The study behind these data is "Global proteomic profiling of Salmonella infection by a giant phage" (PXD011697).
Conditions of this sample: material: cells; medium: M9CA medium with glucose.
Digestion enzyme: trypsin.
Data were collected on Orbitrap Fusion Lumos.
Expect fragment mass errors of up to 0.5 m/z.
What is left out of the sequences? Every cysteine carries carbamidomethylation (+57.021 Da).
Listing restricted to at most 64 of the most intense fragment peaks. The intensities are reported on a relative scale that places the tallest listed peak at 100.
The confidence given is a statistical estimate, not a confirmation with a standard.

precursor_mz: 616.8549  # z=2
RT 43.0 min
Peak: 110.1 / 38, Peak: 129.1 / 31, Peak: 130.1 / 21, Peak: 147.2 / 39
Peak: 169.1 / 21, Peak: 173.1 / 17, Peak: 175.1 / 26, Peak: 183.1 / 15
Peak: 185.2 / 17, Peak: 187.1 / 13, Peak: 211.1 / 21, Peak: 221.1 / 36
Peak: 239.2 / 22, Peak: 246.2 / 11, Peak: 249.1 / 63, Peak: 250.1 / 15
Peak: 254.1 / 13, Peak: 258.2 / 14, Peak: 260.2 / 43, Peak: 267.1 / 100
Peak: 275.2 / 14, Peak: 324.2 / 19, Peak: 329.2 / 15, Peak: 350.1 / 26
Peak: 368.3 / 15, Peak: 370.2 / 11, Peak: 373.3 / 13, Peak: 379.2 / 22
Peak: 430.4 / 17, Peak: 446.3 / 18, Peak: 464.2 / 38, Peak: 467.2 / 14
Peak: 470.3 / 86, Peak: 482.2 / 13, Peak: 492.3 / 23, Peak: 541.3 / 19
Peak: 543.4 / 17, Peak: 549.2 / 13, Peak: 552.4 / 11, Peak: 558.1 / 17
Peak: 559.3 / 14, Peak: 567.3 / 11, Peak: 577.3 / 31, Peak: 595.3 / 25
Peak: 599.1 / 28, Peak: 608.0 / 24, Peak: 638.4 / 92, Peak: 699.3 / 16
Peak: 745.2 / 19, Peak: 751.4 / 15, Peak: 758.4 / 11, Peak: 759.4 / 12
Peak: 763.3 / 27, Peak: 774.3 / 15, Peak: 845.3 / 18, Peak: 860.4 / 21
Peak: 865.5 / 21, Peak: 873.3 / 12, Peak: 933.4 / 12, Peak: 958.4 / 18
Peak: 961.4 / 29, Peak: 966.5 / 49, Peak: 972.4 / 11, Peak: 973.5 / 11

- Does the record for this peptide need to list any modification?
  Nope.

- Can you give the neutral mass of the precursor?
  1231.695 Da [(m/z − 1.00728) × 2].

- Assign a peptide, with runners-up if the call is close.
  {"EHTNLPAPLLK": 0.99}

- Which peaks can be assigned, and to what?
  110.1 [imm H], 129.1 [y1-H2O], 147.2 [y1], 239.2 [a2], 249.1 [b2-H2O], 260.2 [y2], 267.1 [b2], 350.1 [b3-H2O], 368.3 [b3], 373.3 [y3], 464.2 [b4-H2O], 470.3 [y4], 482.2 [b4], 541.3 [y5], 552.4 [y10^2], 567.3 [a5], 577.3 [b5-H2O], 595.3 [b5], 608.0 [parent-H2O^2], 638.4 [y6], 745.2 [b7-H2O], 751.4 [y7], 763.3 [b7], 860.4 [b8], 865.5 [y8], 966.5 [y9]

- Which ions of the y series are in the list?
  y1, y2, y3, y4, y5, y6, y7, y8, y9 and y10.

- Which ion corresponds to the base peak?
  That's b2 at m/z 267.1, in other words the first 2 residues (EH), charge 1+.